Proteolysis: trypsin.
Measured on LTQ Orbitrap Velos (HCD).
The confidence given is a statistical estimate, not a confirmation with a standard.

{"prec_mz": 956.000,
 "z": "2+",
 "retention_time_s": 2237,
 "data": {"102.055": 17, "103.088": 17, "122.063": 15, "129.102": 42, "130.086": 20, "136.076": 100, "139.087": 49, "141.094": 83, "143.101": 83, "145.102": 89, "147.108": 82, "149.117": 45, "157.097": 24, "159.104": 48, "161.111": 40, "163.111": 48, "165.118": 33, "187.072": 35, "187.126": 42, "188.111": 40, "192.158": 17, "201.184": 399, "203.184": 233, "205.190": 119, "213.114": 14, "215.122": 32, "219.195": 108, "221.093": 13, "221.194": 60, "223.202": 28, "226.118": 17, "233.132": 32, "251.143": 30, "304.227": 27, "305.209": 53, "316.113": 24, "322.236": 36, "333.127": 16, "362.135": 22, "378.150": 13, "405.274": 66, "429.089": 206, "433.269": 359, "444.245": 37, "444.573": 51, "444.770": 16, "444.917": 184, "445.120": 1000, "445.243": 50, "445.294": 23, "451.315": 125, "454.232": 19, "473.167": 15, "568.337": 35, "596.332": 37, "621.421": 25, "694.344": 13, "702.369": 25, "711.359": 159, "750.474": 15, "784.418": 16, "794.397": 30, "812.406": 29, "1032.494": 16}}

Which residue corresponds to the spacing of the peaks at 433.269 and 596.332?
For a gap of 163.063, the match is tyrosine (Y), with residue mass 163.063.

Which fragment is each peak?
102.055 → E immonium
136.076 → Y immonium
305.209 → cleaved tag
316.113 → int(GEE)
405.274 → a1+
433.269 → b1+
451.315 → y1+
568.337 → a2+
596.332 → b2+
621.421 → y3+
711.359 → b3+
784.418 → a4+
794.397 → b4-H2O+
812.406 → b4+
1032.494 → b6+

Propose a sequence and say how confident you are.
[iTRAQ8plex]-QYDTYGEEGLK[iTRAQ8plex] (firm, 99%)

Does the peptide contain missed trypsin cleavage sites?
No site was missed.

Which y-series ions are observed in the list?
y1 and y3.